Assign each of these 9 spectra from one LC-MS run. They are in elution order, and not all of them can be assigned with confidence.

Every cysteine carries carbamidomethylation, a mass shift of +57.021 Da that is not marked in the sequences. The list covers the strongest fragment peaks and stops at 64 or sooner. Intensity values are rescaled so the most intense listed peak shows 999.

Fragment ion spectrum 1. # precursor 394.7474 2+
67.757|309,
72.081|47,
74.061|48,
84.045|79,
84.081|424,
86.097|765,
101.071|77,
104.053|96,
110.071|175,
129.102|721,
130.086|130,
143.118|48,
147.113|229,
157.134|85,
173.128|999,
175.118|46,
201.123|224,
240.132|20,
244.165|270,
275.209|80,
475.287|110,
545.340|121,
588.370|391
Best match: SLAELKK
Conf.: 0.60
Assignments:
147.11: y1
275.21: y2
588.37: y5
201.12: b2
129.10: y1-H2O
130.09: y1-NH3
173.13: a2
244.17: a3
84.05: immonium E-H2O
84.08: immonium K-NH3
86.10: immonium L/I

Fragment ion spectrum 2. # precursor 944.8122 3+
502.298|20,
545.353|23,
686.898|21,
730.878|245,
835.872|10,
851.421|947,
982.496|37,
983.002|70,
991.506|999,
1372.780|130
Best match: no confident match

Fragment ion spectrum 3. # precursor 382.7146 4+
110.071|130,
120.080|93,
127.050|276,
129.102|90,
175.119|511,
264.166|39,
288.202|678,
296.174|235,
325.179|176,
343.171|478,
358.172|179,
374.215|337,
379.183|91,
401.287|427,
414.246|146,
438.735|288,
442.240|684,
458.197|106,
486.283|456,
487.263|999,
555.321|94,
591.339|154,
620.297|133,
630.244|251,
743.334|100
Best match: ARDVLPEGVPYRR
Conf.: 0.95
Precursor mass error: -1.6 ppm
Cleavages seen: 7 of 12
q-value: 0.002
Stretches of unproven order: A1-D3, G8-V9, P10-R12
Assignments:
175.12: y1
591.34: y4
296.17: y4²⁺
374.22: y6²⁺
438.74: y7²⁺
487.26: y8²⁺
325.18: y8³⁺
343.17: b3
442.24: b4
555.32: b5
414.25: a4

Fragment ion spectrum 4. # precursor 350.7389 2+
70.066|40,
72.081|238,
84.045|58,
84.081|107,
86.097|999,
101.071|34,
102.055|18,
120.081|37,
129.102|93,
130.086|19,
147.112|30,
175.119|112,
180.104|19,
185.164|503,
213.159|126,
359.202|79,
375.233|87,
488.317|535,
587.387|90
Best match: not identified

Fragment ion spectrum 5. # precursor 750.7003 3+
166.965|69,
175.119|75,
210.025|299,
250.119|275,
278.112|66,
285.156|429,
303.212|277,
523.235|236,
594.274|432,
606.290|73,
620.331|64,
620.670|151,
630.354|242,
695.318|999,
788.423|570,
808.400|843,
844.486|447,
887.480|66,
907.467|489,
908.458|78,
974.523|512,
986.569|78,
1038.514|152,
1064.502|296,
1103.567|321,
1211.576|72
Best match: none found

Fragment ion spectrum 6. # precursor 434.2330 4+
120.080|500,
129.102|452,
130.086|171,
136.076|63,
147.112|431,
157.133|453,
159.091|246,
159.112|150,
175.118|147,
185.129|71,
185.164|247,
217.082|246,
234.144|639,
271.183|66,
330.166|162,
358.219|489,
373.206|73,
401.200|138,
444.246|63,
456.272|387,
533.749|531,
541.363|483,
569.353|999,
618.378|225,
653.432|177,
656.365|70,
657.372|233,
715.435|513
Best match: RLWIVPSWHDAPEK
Conf.: 0.90
Precursor mass error: -1.2 ppm
Cleavages seen: 6 of 13
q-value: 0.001
Stretches of unproven order: R1-W3, P6-D10, P12-E13
Assignments:
147.11: y1
373.21: y3
444.25: y4
533.75: y9²⁺
456.27: b3
569.35: b4
129.10: y1-H2O
130.09: y1-NH3
159.09: immonium W

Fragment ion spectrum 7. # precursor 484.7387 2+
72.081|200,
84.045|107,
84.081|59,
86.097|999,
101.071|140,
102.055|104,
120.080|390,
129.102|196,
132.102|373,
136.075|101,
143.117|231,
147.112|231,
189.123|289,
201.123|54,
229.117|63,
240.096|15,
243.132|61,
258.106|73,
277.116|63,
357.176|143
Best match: VEQFFEGL
Conf.: 0.45
Assignments:
132.10: y1
189.12: y2
229.12: b2
357.18: b3
201.12: a2
240.10: int(EQ-H2O)
258.11: int(EQ)
277.12: int(FE)
72.08: immonium V
84.05: immonium E-H2O
86.10: immonium L/I
101.07: immonium Q
102.06: immonium E
120.08: immonium F

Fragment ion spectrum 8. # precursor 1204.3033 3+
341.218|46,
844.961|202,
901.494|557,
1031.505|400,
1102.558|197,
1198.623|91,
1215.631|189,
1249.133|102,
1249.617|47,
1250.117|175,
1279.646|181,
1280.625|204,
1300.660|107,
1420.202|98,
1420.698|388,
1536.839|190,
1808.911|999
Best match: unassigned

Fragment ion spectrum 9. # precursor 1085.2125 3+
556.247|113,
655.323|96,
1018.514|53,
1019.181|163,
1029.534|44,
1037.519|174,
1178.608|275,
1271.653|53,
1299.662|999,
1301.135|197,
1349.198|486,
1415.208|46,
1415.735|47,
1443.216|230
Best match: AAGPAGMVGGQAIDLGSVGQKLDQQALEFMHR with an M+1 precursor
Conf.: 0.60
Assignments:
1178.61: y21²⁺
1299.66: y24²⁺
1349.20: y25²⁺
1443.22: y27²⁺
1018.51: y29³⁺
1037.52: y30³⁺
556.25: b7
655.32: b8

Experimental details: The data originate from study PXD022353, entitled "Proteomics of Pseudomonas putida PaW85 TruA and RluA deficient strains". Material from Pseudomonas putida KT2440 was analysed. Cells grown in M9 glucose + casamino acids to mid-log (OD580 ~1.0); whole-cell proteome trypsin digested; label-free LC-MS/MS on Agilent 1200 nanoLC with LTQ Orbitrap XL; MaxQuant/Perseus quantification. Sample details: strain: PaW85 (KT2440 isogenic); material: whole cells; genotype: rluA deletion; medium: M9 glucose + casamino acids; time: mid-log phase. The proteins underwent trypsin digestion. Data were collected on LTQ Orbitrap XL.